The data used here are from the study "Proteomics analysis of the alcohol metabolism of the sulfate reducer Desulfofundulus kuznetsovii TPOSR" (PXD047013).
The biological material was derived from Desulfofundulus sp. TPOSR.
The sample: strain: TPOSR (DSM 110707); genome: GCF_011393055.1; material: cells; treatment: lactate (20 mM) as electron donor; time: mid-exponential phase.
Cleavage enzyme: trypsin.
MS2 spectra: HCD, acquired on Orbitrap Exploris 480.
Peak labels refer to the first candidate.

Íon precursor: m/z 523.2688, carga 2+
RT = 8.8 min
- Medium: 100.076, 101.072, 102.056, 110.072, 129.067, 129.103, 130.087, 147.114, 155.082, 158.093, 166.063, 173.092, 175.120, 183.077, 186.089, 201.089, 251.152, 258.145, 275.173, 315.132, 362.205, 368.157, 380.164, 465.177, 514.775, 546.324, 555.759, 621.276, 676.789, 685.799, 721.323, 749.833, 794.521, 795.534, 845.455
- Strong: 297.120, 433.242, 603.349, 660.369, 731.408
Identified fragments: y1+ = 147.11 | y2+ = 275.17 | y3+ = 362.21 | y4+ = 433.24 | y5+ = 546.32 | y6+ = 603.35 | y7+ = 660.37 | y8+ = 731.41 | y9+ = 845.46 | b2+ = 201.09 | b3+ = 315.13 | y1-H2O+ = 129.10 | y1-NH3+ = 130.09 | y2-NH3+ = 258.15 | b2-H2O+ = 183.08 | b3-H2O+ = 297.12 | b4-H2O+ = 368.16 | a1+ = 102.06 | a2+ = 173.09 | int AG = 129.07 | int AN-CO = 158.09 | int AN = 186.09 | imm(Q) = 101.07
Proposed sequence: EANAGGIASQK [firm]
Mods: none
Molecular formula: C42H72N14O17
Monoisotopic mass: 1044.5200 Da
Intensity explained: 72%
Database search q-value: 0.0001
Neutral mass: 1044.523 Da